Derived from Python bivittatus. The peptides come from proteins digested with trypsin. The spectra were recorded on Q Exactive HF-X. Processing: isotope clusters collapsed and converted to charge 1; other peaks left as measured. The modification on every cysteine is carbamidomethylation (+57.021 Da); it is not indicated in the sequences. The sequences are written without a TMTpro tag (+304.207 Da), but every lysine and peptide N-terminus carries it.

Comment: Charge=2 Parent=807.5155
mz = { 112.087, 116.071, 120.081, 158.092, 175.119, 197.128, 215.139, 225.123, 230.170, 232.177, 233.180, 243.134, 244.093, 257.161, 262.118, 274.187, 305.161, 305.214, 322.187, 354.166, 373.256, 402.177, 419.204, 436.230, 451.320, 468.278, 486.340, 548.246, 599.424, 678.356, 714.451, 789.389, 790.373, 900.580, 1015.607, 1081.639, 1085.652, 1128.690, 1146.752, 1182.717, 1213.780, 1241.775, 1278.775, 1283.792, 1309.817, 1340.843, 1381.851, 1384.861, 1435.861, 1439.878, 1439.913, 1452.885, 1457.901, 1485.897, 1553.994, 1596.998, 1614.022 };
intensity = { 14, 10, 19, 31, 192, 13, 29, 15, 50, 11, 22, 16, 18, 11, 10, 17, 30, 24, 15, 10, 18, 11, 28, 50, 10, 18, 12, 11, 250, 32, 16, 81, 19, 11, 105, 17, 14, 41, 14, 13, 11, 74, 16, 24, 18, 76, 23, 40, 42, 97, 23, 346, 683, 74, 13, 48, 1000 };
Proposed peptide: YKDLIVVR
Certainty: near certain
Formula: C63[13C]14H130N14[15N]4O18 | Calculated monoisotopic mass: 1613.0162 Da | Mass error: +0.2 ppm | Intensity explained: 50% | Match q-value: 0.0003 | From protein: Titin (TTN, A0A9F5I8Y1) | Location: 24006-24013 | Protein's organism: Python bivittatus
Explained peaks: imm R-NH3 at 112.087; y1-NH3 at 158.092; y1 at 175.119; y2-NH3 at 257.161; y2 at 274.187; intact tag at 305.214; y3 at 373.256; b1 at 468.278; y4 at 486.340; y5 at 599.424; y6 at 714.451; b2 at 900.580; b3 at 1015.607; b4 at 1128.690; y7 at 1146.752; a5 at 1213.780; b5 at 1241.775; b6 at 1340.843; b7 at 1439.913; p at 1614.022